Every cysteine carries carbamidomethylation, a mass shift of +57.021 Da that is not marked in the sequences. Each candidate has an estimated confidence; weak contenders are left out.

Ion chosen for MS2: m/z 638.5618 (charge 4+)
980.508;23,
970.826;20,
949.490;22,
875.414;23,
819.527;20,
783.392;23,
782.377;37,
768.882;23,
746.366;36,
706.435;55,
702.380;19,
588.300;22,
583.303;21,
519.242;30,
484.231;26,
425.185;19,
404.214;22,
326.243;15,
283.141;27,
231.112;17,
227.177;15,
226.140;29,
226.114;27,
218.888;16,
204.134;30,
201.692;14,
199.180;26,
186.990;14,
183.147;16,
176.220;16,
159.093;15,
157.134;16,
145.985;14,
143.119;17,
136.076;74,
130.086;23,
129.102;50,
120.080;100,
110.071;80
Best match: HQAFVAELASHEGWLENIDAEGK
Probability: 90%
PTMs: none
Elemental formula: C113H167N31O37
Matched intensity: 49%
Backbone bonds with an ion: 9 of 22
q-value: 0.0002
Taxon: Homo sapiens
Observed mass: 2550.218 Da
Interpreted peaks:
980.508;23 unknown,
970.826;20 unknown,
949.490;22 b9-H2O,
875.414;23 y8,
819.527;20 unknown,
783.392;23 b7,
782.377;37 b14²⁺,
768.882;23 unknown,
746.366;36 y7,
706.435;55 unknown,
702.380;19 unknown,
588.300;22 unknown,
583.303;21 b5,
519.242;30 y5,
484.231;26 b4,
425.185;19 unknown,
404.214;22 y4,
326.243;15 unknown,
283.141;27 unknown,
231.112;17 unknown,
227.177;15 unknown,
226.140;29 unknown,
226.114;27 unknown,
218.888;16 unknown,
204.134;30 y2,
201.692;14 unknown,
199.180;26 unknown,
186.990;14 unknown,
183.147;16 unknown,
176.220;16 unknown,
159.093;15 Imm-W,
157.134;16 unknown,
145.985;14 unknown,
143.119;17 unknown,
136.076;74 unknown,
130.086;23 y1-NH3,
129.102;50 y1-H2O,
120.080;100 Imm-F,
110.071;80 Imm-H

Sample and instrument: Species sampled: Homo sapiens. The sample: material: hemodialysis membrane eluate; clinical group: end stage renal disease; treatment: hemodialysis; extract: chaotropic buffer elution; time: day 9; method: Orbitrap Exploris 480 with FAIMS. The protease here was trypsin. Frag. method: HCD.